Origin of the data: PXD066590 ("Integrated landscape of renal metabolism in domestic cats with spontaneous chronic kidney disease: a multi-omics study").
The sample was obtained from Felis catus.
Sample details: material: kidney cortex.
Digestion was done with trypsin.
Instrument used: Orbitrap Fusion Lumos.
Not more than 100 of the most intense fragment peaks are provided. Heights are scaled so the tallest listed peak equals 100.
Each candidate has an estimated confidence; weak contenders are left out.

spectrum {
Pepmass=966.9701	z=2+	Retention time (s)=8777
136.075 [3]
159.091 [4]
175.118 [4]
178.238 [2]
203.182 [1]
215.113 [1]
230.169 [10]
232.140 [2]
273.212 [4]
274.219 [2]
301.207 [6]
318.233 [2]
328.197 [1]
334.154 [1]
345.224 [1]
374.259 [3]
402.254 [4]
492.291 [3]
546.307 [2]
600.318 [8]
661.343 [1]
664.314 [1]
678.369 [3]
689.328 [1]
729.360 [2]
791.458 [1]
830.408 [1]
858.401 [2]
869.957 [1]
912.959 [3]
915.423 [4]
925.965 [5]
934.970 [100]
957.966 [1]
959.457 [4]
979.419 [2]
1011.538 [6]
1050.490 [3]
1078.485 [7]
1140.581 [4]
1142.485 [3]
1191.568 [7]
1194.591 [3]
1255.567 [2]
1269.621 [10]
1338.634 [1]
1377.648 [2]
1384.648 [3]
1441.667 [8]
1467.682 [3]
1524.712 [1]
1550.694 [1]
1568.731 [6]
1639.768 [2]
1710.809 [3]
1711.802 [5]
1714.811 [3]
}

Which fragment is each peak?
| m/z | ion |
|---|---|
| 175.12 | y1 +R |
| 232.14 | y2 +G |
| 345.22 | y3 +L |
| 492.29 | y4 +F |
| 678.37 | y5 +W |
| 791.46 | y6 +I |
| 1011.54 | y8 +GY |
| 1140.58 | y9 +E |
| 1269.62 | y10 +E |
| 1384.65 | y11 +D |
| 301.21 | b1 +[TMT6plex]-A |
| 402.25 | b2 +T |
| 664.31 | b4 +M[Oxidation]D |
| 979.42 | b7 +EEG |
| 1142.49 | b8 +Y |
| 1255.57 | b9 +I |
| 215.11 | y2-NH3 |
| 328.20 | y3-NH3 |
| 661.34 | y5-NH3 |
| 1467.68 | y12-CH4SO |
| 1568.73 | y13-CH4SO |
| 600.32 | b4-CH4SO |
| 729.36 | b5-CH4SO |
| 858.40 | b6-CH4SO |
| 915.42 | b7-CH4SO |
| 1078.49 | b8-CH4SO |
| 1191.57 | b9-CH4SO |
| 1377.65 | b10-CH4SO |
| 1524.71 | b11-CH4SO |
| 273.21 | a1 |
| 374.26 | a2 |
| 934.97 | p-CH4SO(2+) |
| 957.97 | p-H2O(2+) |
| 136.08 | immonium Y |
| 159.09 | immonium W |
| 230.17 | intact tag |

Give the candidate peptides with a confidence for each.
[TMT6plex]-ATM[Oxidation]DEEGYIWFLGR
Confidence in the match: 0.99